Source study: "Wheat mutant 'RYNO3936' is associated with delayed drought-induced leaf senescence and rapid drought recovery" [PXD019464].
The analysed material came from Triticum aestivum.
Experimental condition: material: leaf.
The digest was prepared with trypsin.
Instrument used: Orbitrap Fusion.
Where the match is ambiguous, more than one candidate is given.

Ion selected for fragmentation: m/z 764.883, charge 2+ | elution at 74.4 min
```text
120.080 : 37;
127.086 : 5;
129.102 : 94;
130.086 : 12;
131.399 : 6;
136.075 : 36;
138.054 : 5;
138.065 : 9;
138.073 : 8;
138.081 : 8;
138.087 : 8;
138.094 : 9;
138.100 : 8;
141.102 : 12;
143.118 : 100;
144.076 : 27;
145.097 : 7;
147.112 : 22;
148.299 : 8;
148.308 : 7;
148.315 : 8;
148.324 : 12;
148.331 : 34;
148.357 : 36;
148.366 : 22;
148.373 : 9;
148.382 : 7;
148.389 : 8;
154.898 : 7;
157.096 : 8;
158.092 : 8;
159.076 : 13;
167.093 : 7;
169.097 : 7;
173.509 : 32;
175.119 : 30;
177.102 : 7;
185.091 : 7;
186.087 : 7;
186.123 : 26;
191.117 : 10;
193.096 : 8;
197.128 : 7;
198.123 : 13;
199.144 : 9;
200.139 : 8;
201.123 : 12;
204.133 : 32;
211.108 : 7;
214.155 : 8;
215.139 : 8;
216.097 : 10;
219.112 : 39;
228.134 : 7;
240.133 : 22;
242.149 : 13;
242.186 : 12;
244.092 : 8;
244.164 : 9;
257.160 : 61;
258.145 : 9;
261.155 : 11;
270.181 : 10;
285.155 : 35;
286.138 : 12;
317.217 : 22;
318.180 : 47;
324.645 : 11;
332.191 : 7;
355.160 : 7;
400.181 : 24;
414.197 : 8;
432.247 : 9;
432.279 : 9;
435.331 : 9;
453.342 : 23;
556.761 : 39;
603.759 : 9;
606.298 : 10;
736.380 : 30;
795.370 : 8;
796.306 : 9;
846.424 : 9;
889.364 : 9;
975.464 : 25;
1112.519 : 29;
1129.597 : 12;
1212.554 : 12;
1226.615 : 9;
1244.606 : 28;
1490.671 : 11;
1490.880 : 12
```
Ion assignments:
120.080	F immonium
129.102	y1-H2O
130.086	y1-NH3
147.112	y1
186.123	y2-H2O
191.117	a2
204.133	y2
219.112	b2
286.138	int(DLG)
317.217	y3
318.180	b3
432.247	y4
556.761	y9^2
606.298	y10^2
846.424	y7
975.464	y8
1112.519	y9
1212.554	b10
Ranking:
1) AFVVHELE(cam)DDLGK, probability 0.35
2) AFVVHELED(cam)DLGK, probability 0.30
Observed mass: 1527.751 Da